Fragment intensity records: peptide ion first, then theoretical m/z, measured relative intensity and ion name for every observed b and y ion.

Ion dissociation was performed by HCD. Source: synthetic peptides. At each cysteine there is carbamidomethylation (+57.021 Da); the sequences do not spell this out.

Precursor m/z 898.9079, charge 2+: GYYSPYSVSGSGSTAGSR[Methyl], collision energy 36
189.13 9 y1
221.09 18 b2
276.17 1 y2
333.19 4 y3
384.16 12 b3
404.23 4 y4
471.19 5 b4
505.27 4 y5
568.24 2 b5
592.30 4 y6
649.33 14 y7
663.82 4 y14++
736.36 11 y8
793.38 38 y9
880.41 100 y10
979.48 29 y11
1066.51 51 y12
1229.58 18 y13
1326.63 53 y14
1413.66 11 y15

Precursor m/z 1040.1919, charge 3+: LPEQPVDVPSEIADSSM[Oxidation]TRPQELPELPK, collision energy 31
147.11 11 y1
211.14 24 b2
244.17 100 y2
340.19 41 b3
468.25 53 b4
583.34 35 y5
603.85 3 y10++
654.37 3 y11++
664.37 10 b6
696.43 9 y6
779.39 19 b7
814.92 13 y14++
872.43 3 y15++
878.46 22 b8
907.95 8 y16++
975.51 2 b9
1050.58 4 y9
1121.06 81 y20++
1170.59 17 y21++
1191.59 4 b11
1228.10 15 y22++
1268.62 3 b23++
1277.64 8 y23++
1317.14 3 b24++
1326.17 47 y24++

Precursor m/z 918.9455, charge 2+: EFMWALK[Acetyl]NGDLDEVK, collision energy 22
147.11 23 y1
246.18 19 y2
277.12 24 b2
375.22 8 y3
408.16 32 b3
490.25 19 y4
594.24 15 b4
603.33 6 y5
665.28 39 b5
715.37 50 y12++
718.36 7 y6
775.38 41 y7
778.36 33 b6
780.89 44 y13++
889.43 100 y8
948.46 38 b7
1059.53 97 y9
1062.51 14 b8
1172.62 83 y10
1243.65 78 y11
1347.64 5 b11
1429.73 28 y12
1690.78 5 b14

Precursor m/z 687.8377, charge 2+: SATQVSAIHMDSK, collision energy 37
147.11 17 y1
159.08 56 b2
234.14 54 y2
260.12 23 b3
349.17 29 y3
388.18 14 b4
401.20 5 y7++
480.21 38 y4
487.25 9 b5
574.28 5 b6
617.27 100 y5
730.36 28 y6
801.39 18 y7
888.42 86 y8
987.49 52 y9
1115.55 7 y10
1216.60 5 y11

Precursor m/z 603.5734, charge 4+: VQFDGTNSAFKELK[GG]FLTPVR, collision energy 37
175.12 30 y1
186.12 7 y3++
228.13 58 b2
274.19 3 y2
371.24 86 y3
472.29 95 y4
487.79 6 y7++
585.37 72 y5
672.90 13 y10++
732.44 100 y6
746.44 16 y11++
781.96 8 y12++
825.47 18 y13++
882.49 16 y14++
933.02 5 y15++
961.53 18 y16++
974.58 30 y7
1019.04 12 y17++
1087.66 23 y8
1216.70 36 y9
1344.80 10 y10
1491.87 7 y11

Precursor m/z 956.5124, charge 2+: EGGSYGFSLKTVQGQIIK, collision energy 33
147.11 63 y1
187.07 5 b2
244.09 7 b3
260.20 86 y2
331.12 33 b4
373.28 35 y3
494.19 12 b5
501.34 6 y4
551.21 7 b6
558.36 62 y5
677.84 5 b13++
681.41 15 y12++
686.42 52 y6
698.28 13 b7
706.35 13 b14++
709.92 26 y13++
770.38 16 b15++
785.31 12 b8
785.49 39 y7
791.45 33 y14++
826.92 11 b16++
834.97 7 y15++
863.48 6 y16++
886.54 100 y8
891.99 16 y17++
898.39 5 b9
1014.63 80 y9
1026.49 15 b10
1214.75 81 y11
1226.61 20 b12
1361.82 19 y12
1411.69 5 b14
1418.84 50 y13
1539.74 6 b15